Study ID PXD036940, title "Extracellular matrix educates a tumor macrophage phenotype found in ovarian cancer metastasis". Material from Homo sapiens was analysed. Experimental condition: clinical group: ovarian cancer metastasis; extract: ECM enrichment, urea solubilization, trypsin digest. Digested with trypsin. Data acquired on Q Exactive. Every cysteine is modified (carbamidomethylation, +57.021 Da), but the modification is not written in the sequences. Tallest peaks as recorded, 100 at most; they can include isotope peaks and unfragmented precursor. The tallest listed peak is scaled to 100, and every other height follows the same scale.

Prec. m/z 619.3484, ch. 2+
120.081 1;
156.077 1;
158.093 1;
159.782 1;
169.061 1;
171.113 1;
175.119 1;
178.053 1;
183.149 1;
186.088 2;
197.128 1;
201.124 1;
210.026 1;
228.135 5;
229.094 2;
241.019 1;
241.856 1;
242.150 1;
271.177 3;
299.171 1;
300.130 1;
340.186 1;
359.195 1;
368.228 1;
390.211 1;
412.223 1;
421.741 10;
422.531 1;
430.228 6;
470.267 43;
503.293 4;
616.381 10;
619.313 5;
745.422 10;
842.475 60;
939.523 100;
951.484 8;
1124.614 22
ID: IGGAPPEILQSR (confidence 99%)
Chemical formula: C54H92N16O17
Matched intensity: 91%
Bonds covered: 10 of 11
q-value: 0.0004
Measured neutral mass: 1236.682 Da
Specificity: one end was not made by the enzyme
Peak identities: y1 (175.119); y3 (390.211); y4 (503.293); y5 (616.381); y6 (745.422); y7 (842.475); y7++ (421.741); y8 (939.523); y8++ (470.267); y11 (1124.614); b2 (171.113); b3 (228.135); b4 (299.171); y1-NH3 (158.093); a4 (271.177); int GGA (186.088); int LQ (242.150); int PEI (340.186)